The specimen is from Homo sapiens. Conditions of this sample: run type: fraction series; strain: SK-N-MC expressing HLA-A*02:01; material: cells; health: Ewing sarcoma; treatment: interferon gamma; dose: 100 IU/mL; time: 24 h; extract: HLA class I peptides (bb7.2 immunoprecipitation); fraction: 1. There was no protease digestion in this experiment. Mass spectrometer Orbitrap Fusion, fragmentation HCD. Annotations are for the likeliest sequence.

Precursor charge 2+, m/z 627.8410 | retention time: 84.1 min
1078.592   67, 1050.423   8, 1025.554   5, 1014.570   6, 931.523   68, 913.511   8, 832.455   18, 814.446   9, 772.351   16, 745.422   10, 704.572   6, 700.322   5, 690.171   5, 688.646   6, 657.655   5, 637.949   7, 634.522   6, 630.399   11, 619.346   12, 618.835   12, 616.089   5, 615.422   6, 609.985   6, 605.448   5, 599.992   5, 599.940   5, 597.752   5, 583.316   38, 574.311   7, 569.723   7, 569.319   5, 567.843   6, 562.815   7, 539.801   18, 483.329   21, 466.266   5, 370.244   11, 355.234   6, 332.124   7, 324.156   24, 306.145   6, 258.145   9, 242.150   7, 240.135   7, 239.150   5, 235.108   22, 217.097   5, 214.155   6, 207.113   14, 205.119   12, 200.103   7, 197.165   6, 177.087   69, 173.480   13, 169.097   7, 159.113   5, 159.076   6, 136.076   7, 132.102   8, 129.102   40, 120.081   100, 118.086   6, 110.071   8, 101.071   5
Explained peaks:
ion	m/z
y2 +SA	177.087
y3 +F	324.156
y7	772.351
b3 +KQL	370.244
b4 +I	483.329
b5 +F	630.399
b6 +D	745.422
b7 +S	832.455
b8 +V	931.523
b8++	466.266
b9 +F	1078.592
b9++	539.801
b10++ +S	583.316
y2-H2O	159.076
y3-H2O	306.145
b2-H2O	239.150
b2-NH3	240.135
b7-H2O	814.446
b8-H2O	913.511
b10-H2O++	574.311
parent-H2O++	618.835
int(FS-CO)	207.113
int(QL-CO)	214.155
int(FS-H2O)	217.097
int(FS)	235.108
int(QL)	242.150
int(QLI)	355.234
immonium Q	101.071
immonium F	120.081
Interpretation: KQLIFDSVFSA
P(correct): 0.99
Modifications: none | Formula: C59H91N13O17 | Monoisotopic mass: 1253.6656 Da | Mass error: +1.5 ppm | Matched intensity: 69% | Cleavages seen: 8 of 10 | From protein: Sorting and assembly machinery component 50 homolog (SAMM50, Q9Y512) | Location: 306-316